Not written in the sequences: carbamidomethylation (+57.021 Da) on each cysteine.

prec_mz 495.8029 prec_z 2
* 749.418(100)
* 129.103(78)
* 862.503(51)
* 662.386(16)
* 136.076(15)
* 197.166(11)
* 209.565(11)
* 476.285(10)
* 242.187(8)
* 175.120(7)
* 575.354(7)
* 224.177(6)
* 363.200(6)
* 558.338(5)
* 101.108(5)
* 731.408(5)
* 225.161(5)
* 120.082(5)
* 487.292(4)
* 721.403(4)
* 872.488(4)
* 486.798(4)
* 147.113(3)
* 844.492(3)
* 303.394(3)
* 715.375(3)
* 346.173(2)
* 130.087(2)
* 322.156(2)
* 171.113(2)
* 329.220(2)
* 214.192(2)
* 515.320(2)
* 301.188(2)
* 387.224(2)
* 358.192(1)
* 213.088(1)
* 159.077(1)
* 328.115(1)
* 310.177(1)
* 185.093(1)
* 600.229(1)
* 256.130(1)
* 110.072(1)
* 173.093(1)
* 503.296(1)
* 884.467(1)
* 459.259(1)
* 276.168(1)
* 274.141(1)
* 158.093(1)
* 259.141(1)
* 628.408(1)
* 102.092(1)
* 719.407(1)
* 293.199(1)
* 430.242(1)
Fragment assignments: y7 at 749.418; y8 at 862.503; y6 at 662.386; y4 at 476.285; b2 at 242.187; y1 at 175.120; y5 at 575.354; b2-18 at 224.177; y3 at 363.200; a1 at 101.108; y7-18 at 731.408; b2-17 at 225.161; prec-17^2 at 487.292; prec-18^2 at 486.798; y8-18 at 844.492; y3-17 at 346.173; b3 at 329.220; a2 at 214.192; b5 at 515.320; LSSV internal at 387.224; SSV-18 internal at 256.130; y4-17 at 459.259; y2 at 276.168; SSV internal at 274.141; y1-17 at 158.093; y2-17 at 259.141; b6 at 628.408
Candidates, best first: {"KLSSVISTR": 0.99}
Intensity explained: 60%; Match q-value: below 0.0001; Source protein: Heat shock protein 75 kDa, mitochondrial (Trap1, A1Z6L9); Order not fixed by the main ion series: none

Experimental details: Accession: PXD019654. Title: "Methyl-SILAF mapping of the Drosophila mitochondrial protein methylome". Organism(s): Drosophila melanogaster. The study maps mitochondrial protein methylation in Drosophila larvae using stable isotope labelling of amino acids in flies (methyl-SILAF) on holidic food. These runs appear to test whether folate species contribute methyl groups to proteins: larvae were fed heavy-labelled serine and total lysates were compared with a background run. The digest was prepared with trypsin. Acquired with HCD fragmentation.